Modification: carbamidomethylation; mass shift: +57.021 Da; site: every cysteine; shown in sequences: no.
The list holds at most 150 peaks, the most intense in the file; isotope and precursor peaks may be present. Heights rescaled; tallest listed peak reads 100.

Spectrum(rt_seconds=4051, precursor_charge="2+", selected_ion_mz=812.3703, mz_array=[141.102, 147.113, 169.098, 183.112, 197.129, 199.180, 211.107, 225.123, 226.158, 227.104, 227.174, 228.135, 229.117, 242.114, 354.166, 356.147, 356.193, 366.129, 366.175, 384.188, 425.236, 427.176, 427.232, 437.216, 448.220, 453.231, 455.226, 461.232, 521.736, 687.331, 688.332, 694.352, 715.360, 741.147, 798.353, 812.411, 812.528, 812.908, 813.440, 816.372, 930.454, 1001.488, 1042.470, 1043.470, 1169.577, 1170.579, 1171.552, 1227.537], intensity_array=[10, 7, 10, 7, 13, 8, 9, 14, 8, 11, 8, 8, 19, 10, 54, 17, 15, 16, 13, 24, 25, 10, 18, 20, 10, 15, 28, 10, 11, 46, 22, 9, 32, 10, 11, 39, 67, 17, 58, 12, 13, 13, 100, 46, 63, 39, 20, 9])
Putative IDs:
1. (-17.03)-QLEVEPEEPEAENK (confidence 0.99)
Share of listed intensity explained: 38%
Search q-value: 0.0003
Protein match: Lon protease homolog, mitochondrial (LONP1, P36776)
Residues: 219-232
Residues the ladder does not order: Q1-L2, P6-E7, P9-E10, A11-N13
Assignments: 147.113 (y1) | 197.129 (a2) | 225.123 (b2) | 354.166 (b3) | 356.147 (EPE internal) | 425.236 (a4) | 453.231 (b4) | 461.232 (y4) | 521.736 (y9(2+)) | 687.331 (y6) | 688.332 (y6 iso1) | 798.353 (y7-H2O) | 816.372 (y7) | 1042.470 (y9) | 1043.470 (y9 iso1)

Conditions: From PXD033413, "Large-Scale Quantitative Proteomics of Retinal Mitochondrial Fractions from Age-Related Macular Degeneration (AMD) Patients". Sample source (organism): Homo sapiens. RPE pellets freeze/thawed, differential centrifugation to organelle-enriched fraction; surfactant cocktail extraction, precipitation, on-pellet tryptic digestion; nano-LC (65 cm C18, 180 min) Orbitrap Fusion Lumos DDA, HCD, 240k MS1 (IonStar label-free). Conditions of this sample: material: retinal pigment epithelium, organelle-enriched fraction; clinical group: no AMD (Minnesota Grading System stage 1). The peptides result from digestion with trypsin. Run on Orbitrap Fusion Lumos.